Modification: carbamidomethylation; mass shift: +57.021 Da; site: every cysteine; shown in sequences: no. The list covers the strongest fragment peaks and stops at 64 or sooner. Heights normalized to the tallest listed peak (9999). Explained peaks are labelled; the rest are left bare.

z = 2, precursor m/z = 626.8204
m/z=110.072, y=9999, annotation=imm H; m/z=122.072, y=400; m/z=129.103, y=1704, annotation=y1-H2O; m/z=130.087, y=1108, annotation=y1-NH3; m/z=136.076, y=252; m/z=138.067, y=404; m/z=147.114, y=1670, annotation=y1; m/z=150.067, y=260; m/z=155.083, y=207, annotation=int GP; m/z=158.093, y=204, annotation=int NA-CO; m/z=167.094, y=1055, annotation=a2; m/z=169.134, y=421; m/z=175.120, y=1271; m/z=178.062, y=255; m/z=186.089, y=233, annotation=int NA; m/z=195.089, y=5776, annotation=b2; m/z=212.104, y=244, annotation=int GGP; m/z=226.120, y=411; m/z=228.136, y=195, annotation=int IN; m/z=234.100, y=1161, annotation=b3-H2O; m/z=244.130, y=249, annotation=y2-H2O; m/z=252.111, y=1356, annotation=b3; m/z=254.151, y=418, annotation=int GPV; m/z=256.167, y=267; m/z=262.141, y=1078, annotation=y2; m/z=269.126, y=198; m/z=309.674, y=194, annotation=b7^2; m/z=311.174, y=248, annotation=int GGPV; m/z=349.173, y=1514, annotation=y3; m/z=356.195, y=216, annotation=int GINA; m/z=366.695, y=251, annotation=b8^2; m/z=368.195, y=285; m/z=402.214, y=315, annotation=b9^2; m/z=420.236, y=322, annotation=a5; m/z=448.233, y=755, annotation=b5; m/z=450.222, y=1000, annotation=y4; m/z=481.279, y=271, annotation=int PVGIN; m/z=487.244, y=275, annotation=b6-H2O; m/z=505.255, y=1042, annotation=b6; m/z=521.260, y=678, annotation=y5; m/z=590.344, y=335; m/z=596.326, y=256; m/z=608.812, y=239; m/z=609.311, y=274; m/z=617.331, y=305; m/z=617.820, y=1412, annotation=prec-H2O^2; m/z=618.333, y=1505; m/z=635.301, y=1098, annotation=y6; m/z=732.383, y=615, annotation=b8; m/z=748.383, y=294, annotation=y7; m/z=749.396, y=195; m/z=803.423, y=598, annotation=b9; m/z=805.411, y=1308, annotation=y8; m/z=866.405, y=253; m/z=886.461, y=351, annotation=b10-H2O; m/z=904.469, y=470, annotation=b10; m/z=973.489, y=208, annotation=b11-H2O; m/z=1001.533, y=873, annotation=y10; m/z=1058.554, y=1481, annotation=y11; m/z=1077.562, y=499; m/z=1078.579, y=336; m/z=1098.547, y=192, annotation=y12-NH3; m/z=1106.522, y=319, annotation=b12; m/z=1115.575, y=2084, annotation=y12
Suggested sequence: HGGPVGINATSDK - firm, 99%
Elemental formula: C52H85N17O19; Precursor error: +4.4 ppm; Bonds covered: 11 of 12; Protein: Mitochondrial fusion and transport protein UGO1 (CAALFM_C504170WA, A0A1D8PNW6); Position in protein: 69-81; Organism: Candida albicans; Measured neutral mass: 1251.626 Da

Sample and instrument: Derived from Candida albicans. Sample details: material: isolated mitochondria; extract: FASP trypsin digest. Peptides were generated by digestion with trypsin. The spectra come from LTQ Orbitrap Elite, and fragmentation was by HCD.